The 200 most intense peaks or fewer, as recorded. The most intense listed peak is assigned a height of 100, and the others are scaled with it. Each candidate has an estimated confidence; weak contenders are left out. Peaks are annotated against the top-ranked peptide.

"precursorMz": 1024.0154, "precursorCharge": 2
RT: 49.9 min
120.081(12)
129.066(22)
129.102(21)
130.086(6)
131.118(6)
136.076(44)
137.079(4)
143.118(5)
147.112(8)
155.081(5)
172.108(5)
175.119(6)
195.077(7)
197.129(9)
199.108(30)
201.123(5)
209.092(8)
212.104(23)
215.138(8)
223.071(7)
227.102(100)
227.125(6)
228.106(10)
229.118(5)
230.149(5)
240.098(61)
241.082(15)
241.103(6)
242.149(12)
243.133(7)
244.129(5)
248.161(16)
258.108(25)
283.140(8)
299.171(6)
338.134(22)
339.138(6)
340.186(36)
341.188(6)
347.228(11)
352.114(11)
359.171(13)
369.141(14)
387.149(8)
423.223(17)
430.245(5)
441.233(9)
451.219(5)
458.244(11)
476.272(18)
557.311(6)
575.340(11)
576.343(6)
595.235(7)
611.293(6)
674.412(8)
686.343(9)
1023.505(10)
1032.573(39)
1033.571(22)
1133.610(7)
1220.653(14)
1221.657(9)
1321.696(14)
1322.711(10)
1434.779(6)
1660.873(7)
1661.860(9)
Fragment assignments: imm F = 120.081; y1-H2O = 129.102; y1-NH3 = 130.086; y1 = 147.112; y2-H2O = 230.149; b2-H2O = 240.098; b2-NH3 = 241.082; b2-H2O M+1 = 241.103; y2 = 248.161; b2 = 258.108; internal PEL = 340.186; internal PEL M+1 = 341.188; y3 = 347.228; internal PNF = 359.171; b3-H2O = 369.141; b3 = 387.149; internal PELT = 441.233; y4 = 476.272; internal PNFVV = 557.311; y5 = 575.340; y5 M+1 = 576.343; b5-H2O = 595.235; y6 = 674.412; y9 = 1032.573; y9 M+1 = 1033.571; y10 = 1133.610; y11 = 1220.653; y11 M+1 = 1221.657; y12 = 1321.696; y12 M+1 = 1322.711; y13 = 1434.779; y15 = 1660.873
Best hit: EQEPELTSTPNFVVEVTK, probability 0.99
Calculated monoisotopic mass: 2046.0157 Da; Error: +0.3 ppm; Explained intensity: 50%; Bond coverage: 13 of 17; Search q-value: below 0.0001; Protein match: Complement component 1 Q subcomponent-binding protein, mitochondrial (C1qbp, Q8R5L1); Location: 155-172; Protein's organism: Mus musculus; Measured neutral mass: 2046.016 Da; Stretches of unproven order: E1-Q2, P4-E5, P10-F12

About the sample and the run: Source species: Mus musculus. Recorded for this sample: material: kidney mitochondrial membranes; genotype: Ndufs4 knockout (-/-); health: Leigh syndrome model; time: age 4-5 weeks. Protein digestion was performed with trypsin. Acquisition details: instrument Q Exactive HF, fragmentation HCD.